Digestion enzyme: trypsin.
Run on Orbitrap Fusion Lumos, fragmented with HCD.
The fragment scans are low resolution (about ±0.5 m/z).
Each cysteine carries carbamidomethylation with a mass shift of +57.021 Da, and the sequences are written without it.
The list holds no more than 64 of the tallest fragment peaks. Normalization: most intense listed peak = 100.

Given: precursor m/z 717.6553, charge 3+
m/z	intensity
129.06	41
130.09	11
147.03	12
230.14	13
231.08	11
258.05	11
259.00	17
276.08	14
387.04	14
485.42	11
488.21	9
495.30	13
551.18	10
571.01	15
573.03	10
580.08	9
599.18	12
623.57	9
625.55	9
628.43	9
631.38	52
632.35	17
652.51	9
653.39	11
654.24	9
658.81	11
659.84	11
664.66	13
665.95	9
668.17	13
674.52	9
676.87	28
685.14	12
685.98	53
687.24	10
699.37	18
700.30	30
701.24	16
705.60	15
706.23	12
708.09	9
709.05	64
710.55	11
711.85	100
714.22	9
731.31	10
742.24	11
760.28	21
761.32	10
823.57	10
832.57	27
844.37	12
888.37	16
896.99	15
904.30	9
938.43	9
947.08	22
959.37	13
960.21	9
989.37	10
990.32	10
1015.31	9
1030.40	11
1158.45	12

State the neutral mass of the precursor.
Neutral mass: 2149.944 Da; formula: (m/z − 1.00728) × 3.

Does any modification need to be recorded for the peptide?
No, there is none to report.

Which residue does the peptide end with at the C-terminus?
K (lysine).

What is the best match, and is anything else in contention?
EETKEDTAEETKEPEEEK (secure)

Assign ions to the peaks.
{"y1": 147.03, "y2": 276.08, "y5": 631.38, "y6": 760.28, "y7": 888.37, "y8": 989.37, "y8^2": 495.30, "y11^2": 659.84, "y12^2": 710.55, "y14^2": 832.57, "y16^2": 947.08, "b2": 259.00, "b4": 488.21, "b8": 904.30, "y1-H2O": 129.06, "y2-H2O": 258.05, "y6-H2O": 742.24, "b5-H2O": 599.18, "b6-H2O": 714.22, "b12-H2O^2": 687.24, "precursor-H2O^3": 711.85, "y6 isotope": 761.32}

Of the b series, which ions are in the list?
b2, b4 and b8.

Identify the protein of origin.
Calreticulin (A0A913X949), residues 414 to 431.

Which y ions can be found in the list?
y1, y2, y5, y6, y7, y8, y11, y12, y14 and y16.

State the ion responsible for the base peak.
mz=711.85; ion=precursor-H2O^3; description=the whole peptide after loss of water